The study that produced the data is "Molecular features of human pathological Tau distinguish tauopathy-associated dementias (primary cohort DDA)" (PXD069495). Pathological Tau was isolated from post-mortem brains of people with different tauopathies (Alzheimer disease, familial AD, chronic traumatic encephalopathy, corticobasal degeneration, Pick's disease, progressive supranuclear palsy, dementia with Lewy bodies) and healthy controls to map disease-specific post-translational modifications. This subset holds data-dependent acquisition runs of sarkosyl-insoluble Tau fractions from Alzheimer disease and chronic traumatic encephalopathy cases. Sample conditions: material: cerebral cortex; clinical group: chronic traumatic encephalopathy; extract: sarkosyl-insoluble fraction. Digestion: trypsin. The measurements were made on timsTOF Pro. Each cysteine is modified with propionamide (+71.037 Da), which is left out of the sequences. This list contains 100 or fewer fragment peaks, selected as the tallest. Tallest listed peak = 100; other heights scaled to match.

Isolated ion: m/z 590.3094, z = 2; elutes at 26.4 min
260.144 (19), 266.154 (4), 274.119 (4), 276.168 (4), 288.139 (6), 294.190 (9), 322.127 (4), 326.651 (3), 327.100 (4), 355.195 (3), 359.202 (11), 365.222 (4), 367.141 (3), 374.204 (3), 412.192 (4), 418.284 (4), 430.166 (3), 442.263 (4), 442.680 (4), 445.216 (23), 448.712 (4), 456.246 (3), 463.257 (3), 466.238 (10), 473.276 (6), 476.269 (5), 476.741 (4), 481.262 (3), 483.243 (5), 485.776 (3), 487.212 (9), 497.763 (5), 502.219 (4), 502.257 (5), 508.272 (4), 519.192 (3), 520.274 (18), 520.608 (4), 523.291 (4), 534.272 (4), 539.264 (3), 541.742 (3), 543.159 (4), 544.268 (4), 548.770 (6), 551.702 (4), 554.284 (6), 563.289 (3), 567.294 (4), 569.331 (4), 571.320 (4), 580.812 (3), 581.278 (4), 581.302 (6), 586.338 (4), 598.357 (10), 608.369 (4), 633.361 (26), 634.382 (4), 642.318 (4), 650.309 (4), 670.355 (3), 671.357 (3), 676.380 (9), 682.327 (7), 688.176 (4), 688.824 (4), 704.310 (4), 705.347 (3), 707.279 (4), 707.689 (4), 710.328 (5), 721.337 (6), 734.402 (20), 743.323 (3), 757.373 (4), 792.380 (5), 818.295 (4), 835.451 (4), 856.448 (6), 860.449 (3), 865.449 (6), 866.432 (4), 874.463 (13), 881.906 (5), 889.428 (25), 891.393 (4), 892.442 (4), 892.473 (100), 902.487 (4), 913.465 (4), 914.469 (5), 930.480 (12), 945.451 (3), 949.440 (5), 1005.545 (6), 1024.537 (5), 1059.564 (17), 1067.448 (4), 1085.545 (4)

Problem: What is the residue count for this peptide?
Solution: It contains 12 residues.

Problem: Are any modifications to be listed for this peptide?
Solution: Modifications to report: none.

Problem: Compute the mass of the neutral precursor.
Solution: 1178.604 Da, found by subtracting 1.00728 from the m/z and multiplying the difference by 2.

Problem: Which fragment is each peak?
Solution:
260.144,a2
288.139,b2
374.204,y4-H2O
463.257,y5
502.257,y6-H2O
520.274,y6
581.302,p-H2O^2
633.361,y7
642.318,b6-H2O
734.402,y8
835.451,y9
874.463,y10-H2O
892.473,y10
1005.545,y11

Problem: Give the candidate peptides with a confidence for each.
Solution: CIGTTLGAASSK
Confidence in the match: 99%

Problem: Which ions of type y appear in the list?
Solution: y5, y6, y7, y8, y9, y10 and y11.

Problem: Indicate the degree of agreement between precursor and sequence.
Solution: Error in ppm: +6.5 (calculated m/z 590.3055).

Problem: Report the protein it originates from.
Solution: Maestro heat-like repeat-containing protein family member 1 (MROH1, Q8NDA8), residues 651 to 662.

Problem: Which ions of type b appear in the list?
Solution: b2.